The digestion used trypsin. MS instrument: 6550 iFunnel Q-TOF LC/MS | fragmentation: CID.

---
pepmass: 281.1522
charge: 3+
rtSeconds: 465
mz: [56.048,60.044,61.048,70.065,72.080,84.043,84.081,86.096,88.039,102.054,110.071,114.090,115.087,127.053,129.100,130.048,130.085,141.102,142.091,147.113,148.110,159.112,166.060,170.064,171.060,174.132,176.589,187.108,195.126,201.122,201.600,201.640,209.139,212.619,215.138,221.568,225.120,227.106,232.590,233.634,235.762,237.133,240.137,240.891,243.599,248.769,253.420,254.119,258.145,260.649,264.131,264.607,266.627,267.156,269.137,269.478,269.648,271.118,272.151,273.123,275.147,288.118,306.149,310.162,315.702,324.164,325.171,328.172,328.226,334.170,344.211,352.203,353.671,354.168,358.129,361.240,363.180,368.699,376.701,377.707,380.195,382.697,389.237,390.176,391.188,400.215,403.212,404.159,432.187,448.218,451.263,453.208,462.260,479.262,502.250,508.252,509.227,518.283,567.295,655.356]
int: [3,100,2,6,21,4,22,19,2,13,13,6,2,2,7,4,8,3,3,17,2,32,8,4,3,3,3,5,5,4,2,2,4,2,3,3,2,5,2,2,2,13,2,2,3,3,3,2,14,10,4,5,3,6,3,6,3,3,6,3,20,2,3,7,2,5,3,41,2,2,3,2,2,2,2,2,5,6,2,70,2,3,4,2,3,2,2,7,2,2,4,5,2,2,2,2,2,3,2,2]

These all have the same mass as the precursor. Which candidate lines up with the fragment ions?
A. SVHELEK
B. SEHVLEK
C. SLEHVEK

Selected: A, SVHELEK. For the b and y ions, the match counts are 10 for A, 6 for B and 3 for C.

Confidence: 0.95
Fragment ions:
60.04: a1
61.05: a1 M+1
72.08: Imm-V
84.04: Imm-E-H2O
84.08: Imm-K-NH3
86.10: Imm-L/I
102.05: Imm-E
110.07: Imm-H
129.10: y1-H2O
130.09: y1-NH3
147.11: y1
159.11: a2
187.11: b2
195.13: y3++
209.14: internal VH-CO
227.11: b4++
237.13: internal VH
258.15: y2-H2O
275.15: precursor-H2O+++
324.16: b3
328.17: y5++
368.70: y6-H2O++
377.71: y6++
380.20: internal HEL
389.24: y3
453.21: b4
479.26: internal VHEL
518.28: y4